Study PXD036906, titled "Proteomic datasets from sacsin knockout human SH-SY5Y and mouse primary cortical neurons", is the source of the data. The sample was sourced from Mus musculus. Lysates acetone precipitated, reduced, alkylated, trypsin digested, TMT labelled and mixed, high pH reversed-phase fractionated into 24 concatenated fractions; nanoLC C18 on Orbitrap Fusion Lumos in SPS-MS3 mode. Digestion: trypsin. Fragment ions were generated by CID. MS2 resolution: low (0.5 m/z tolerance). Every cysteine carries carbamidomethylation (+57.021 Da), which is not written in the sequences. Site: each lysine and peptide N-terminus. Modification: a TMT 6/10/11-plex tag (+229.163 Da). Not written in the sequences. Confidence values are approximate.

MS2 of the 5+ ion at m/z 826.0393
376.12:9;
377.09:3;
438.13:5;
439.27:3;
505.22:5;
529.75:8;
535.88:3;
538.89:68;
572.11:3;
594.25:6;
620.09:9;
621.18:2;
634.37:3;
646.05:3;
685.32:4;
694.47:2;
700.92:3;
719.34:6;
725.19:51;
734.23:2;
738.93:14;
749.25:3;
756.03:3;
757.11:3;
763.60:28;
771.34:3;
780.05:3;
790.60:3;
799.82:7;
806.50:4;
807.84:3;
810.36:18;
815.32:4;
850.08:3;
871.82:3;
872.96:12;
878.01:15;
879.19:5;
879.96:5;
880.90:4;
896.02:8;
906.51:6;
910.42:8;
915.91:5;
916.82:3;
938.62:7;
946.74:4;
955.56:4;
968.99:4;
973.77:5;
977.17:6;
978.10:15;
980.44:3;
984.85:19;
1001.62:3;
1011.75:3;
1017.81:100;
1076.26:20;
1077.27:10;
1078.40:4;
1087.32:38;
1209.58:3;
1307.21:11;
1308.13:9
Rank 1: AASAFFTYVSLNQEGKPM(ox)PVPQLVPETEDEK [0.90]
Molecular formula: C178[13C]12H296N39[15N]3O57S
Precursor error: +0.3 ppm
Matched intensity: 28%
Bond coverage: 7 of 30
Protein match: Cytosolic acyl coenzyme A thioester hydrolase (Acot7, Q91V12)
Measured neutral mass: 4125.160 Da
Order taken from the database: A1-K16, P17-V20, P21-V24, P25-T27
Peaks accounted for: 376.12 -> y_1+ | 505.22 -> y_2+ | 620.09 -> y_3+ | 749.25 -> y_4+ | 1076.26 -> y_7+ | 538.89 -> y_7++ | 1087.32 -> b_16++ | 1307.21 -> b_20++ | 377.09 -> y_1+ iso1 | 621.18 -> y_3+ iso1 | 1077.27 -> y_7+ iso1